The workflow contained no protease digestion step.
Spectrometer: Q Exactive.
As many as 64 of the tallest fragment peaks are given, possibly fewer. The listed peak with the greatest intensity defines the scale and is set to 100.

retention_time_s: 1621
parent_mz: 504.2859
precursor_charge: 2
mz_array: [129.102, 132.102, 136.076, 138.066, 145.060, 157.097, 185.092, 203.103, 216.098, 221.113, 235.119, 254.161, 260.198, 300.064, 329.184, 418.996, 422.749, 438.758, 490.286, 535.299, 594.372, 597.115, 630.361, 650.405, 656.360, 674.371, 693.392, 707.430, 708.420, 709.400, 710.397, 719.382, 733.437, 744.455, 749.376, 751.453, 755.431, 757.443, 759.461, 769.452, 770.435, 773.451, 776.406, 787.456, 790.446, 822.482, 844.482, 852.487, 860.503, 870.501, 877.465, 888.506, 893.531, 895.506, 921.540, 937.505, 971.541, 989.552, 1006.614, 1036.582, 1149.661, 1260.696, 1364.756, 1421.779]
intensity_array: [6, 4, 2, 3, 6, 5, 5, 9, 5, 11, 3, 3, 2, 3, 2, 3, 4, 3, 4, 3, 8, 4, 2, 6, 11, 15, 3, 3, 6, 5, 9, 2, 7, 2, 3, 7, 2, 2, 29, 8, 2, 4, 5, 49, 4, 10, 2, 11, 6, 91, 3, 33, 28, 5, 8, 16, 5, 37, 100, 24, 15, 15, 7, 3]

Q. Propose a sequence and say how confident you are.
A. HPRVPSLTT
P(correct): 99%
Other candidates: none close

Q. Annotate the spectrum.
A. y_2-H2O 203.103, y_2 221.113, b_2 235.119, b_4 490.286, b_6-H2O 656.360, b_6 674.371, a_7 759.461, b_7-H2O 769.452, b_7-NH3 770.435, y_7 773.451, b_7 787.456, y_8-H2O 852.487, a_8 860.503, y_8 870.501, b_8 888.506